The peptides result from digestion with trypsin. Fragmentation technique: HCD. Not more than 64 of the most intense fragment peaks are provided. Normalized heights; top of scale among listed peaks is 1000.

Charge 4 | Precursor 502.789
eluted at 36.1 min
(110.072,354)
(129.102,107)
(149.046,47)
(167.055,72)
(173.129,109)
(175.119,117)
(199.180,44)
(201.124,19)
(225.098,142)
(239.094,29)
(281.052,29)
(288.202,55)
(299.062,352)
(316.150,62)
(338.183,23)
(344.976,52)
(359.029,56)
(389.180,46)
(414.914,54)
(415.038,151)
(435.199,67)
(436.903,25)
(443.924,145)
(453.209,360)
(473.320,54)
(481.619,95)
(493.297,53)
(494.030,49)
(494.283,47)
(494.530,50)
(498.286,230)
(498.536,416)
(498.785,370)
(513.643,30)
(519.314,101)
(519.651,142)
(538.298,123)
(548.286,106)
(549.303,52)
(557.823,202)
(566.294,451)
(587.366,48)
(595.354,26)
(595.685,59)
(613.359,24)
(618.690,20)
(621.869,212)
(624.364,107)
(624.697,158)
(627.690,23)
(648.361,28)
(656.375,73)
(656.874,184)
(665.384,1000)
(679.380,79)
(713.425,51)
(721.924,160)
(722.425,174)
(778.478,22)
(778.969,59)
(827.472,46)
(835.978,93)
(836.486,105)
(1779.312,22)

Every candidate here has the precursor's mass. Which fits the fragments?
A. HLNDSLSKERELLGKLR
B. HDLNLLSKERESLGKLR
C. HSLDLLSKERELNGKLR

Answer: C
Matches (b and y ions) = 4 for A, 4 for B and 22 for C.

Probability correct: 99%
Peak identities:
* 175.119 = y1 +R
* 288.202 = y2 +L
* 473.320 = y4 +GK
* 587.366 = y5 +N
* 493.297 = y8++ +REL
* 557.823 = y9++ +E
* 621.869 = y10++ +K
* 414.914 = y10+++
* 665.384 = y11++ +S
* 443.924 = y11+++
* 721.924 = y12++ +L
* 481.619 = y12+++
* 519.314 = y13+++ +L
* 835.978 = y14++ +D
* 595.354 = y15+++ +L
* 624.364 = y16+++ +S
* 225.098 = b2 +HS
* 338.183 = b3 +L
* 453.209 = b4 +D
* 566.294 = b5 +L
* 679.380 = b6 +L
* 436.903 = b11+++
* 549.303 = y9-NH3++
* 613.359 = y10-NH3++
* 656.375 = y11-H2O++
* 656.874 = y11-NH3++
* 827.472 = y14-NH3++
* 435.199 = b4-H2O
* 548.286 = b5-H2O
* 538.298 = a5
* 498.286 = p-H2O++++
* 498.536 = p-NH3++++
* 173.129 = SL-CO internal
* 201.124 = SL internal
* 316.150 = SLD internal
* 110.072 = H immonium
* 498.785 = p-NH3++++ iso1
* 519.651 = y13+++ iso1
* 624.697 = y16+++ iso1
* 722.425 = y12++ iso1
* 836.486 = y14++ iso1